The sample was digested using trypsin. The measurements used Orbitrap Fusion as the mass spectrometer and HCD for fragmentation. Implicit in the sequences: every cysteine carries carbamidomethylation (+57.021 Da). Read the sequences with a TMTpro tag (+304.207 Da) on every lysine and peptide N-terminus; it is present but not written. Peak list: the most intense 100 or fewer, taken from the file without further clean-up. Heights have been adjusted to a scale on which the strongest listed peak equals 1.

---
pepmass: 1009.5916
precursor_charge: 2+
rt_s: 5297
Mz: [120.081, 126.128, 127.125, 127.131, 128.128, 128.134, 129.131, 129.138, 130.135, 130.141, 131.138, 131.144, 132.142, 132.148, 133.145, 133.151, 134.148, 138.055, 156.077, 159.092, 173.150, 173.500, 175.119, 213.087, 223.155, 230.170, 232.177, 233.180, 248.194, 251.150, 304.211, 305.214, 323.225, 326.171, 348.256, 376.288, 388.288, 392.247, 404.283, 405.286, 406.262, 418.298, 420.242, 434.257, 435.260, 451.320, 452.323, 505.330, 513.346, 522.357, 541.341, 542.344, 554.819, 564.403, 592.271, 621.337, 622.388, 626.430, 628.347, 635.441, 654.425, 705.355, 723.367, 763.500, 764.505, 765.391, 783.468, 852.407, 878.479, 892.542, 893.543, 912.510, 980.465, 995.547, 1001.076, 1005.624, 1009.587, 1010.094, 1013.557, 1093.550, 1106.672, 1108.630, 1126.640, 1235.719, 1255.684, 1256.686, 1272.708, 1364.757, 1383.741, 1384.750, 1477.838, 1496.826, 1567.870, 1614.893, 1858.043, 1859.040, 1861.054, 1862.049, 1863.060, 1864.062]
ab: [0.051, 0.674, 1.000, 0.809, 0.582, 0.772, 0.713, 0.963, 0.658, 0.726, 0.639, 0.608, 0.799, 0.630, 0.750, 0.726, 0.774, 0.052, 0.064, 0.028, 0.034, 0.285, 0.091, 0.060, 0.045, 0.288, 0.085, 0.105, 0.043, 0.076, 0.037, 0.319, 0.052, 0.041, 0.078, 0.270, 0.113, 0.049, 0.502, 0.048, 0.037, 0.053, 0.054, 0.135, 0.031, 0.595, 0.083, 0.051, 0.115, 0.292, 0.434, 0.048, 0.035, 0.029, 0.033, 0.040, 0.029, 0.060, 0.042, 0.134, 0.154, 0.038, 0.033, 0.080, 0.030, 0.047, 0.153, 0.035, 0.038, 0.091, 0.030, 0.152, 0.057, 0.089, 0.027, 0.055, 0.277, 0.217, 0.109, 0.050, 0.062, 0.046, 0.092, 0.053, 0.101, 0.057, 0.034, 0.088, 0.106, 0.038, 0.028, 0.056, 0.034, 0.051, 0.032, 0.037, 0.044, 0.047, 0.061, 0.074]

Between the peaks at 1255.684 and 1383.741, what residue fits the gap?
A difference of 128.057 is observed; it matches glutamine (Q), residue mass 128.059.

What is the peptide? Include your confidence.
{"VHLEETIEQLAK": 0.99}

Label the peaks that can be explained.
126.13: reporter ion; 127.13: reporter ion; 127.13: reporter ion; 128.13: reporter ion; 128.13: reporter ion; 129.13: reporter ion; 129.14: reporter ion; 130.14: reporter ion; 130.14: reporter ion; 131.14: reporter ion; 131.14: reporter ion; 132.14: reporter ion; 132.15: reporter ion; 133.15: reporter ion; 133.15: reporter ion; 134.15: reporter ion; 223.16: internal HL-28; 251.15: internal HL; 305.21: tag ion; 376.29: a1; 404.28: b1; 405.29: b1 iso1; 451.32: y1; 452.32: y1 iso1; 505.33: y2-17; 513.35: a2; 522.36: y2; 541.34: b2; 542.34: b2 iso1; 554.82: b7-18^2+; 626.43: a3; 628.35: b8^2+; 635.44: y3; 654.43: b3; 763.50: y4; 764.51: y4 iso1; 783.47: b4; 892.54: y5; 893.54: y5 iso1; 912.51: b5; 995.55: b6-18; 1001.08: p-17^2+; 1005.62: y6; 1009.59: p^2+; 1010.09: p^2+ iso1; 1013.56: b6; 1106.67: y7; 1108.63: b7-18; 1126.64: b7; 1235.72: y8; 1255.68: b8; 1256.69: b8 iso1; 1364.76: y9; 1383.74: b9; 1384.75: b9 iso1; 1477.84: y10; 1496.83: b10; 1567.87: b11; 1614.89: y11